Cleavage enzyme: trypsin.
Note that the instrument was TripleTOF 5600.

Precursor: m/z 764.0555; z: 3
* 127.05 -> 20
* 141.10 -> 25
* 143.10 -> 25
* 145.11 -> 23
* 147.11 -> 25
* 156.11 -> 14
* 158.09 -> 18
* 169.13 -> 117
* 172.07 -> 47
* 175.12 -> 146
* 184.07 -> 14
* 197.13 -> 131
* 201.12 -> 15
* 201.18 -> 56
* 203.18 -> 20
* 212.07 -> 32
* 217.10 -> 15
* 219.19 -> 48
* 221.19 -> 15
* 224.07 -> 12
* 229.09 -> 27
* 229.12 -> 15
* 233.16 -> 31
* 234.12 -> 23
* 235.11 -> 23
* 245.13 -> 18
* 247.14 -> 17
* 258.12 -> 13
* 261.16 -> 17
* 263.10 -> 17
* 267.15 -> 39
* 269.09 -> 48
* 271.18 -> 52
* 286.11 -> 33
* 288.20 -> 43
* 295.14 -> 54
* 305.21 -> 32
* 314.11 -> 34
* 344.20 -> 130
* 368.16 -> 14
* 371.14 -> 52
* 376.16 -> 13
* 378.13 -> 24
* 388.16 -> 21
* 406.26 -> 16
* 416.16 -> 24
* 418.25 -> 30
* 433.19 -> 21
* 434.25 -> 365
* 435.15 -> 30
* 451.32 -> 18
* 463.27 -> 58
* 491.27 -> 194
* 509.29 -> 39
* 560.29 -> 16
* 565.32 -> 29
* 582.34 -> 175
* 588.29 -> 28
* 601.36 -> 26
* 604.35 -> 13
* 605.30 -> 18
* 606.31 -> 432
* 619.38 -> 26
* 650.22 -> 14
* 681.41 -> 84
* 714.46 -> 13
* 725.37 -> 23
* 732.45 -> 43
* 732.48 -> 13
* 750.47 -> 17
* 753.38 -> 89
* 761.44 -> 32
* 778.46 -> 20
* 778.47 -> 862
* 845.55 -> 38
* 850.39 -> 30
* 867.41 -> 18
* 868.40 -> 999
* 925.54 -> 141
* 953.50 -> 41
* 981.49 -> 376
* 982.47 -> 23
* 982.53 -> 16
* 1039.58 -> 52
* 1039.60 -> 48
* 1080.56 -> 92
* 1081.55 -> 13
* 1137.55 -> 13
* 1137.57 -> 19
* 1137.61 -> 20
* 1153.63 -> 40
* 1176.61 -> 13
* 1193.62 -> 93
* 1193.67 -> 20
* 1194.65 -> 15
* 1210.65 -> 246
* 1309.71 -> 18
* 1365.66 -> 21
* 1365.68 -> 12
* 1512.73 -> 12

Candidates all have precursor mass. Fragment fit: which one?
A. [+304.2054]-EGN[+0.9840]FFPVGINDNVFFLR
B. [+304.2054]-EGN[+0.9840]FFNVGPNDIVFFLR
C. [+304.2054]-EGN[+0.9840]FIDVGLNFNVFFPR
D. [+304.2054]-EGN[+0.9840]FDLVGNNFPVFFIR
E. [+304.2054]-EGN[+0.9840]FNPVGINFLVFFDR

Which one? D, [+304.2054]-EGN[+0.9840]FDLVGNNFPVFFIR. In terms of matched b and y ions, the counts are 9 for A, 8 for B, 11 for C, 21 for D and 6 for E.

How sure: 99%
Peaks accounted for:
b5+	868.40
b3+	606.31
b6+	981.49
b1+	434.25
y10+	1210.65
b2+	491.27
y4+	582.34
y1+	175.12
y7+	925.54
int. FPV	344.20
y10-NH3+	1193.62
b7+	1080.56
b4+	753.38
y5+	681.41
y7++	463.27
int. FF	295.14
y2-NH3+	271.18
y8+	1039.58
y2+	288.20
y9+	1153.63
int. FF-CO	267.15
int. GNN	286.11
y6-NH3+	761.44
int. FI-CO	233.16
int. GN[+0.9840]FD	435.15
b5-H2O+	850.39
y3-NH3+	418.25
y4-NH3+	565.32
b3-H2O+	588.29
int. NN	229.09
int. N[+0.9840]FD	378.13
a4+	725.37
int. GNNF	433.19
b10+	1365.66
y6+	778.46
b8+	1137.57
y11+	1309.71
y1-NH3+	158.09
int. FP	245.13
int. N[+0.9840]F	263.10
int. FI	261.16
int. VF	247.14
a1+	406.26
int. DL	229.12
int. DL-CO	201.12
int. PVFFI	604.35
int. NNF	376.16
b11+	1512.73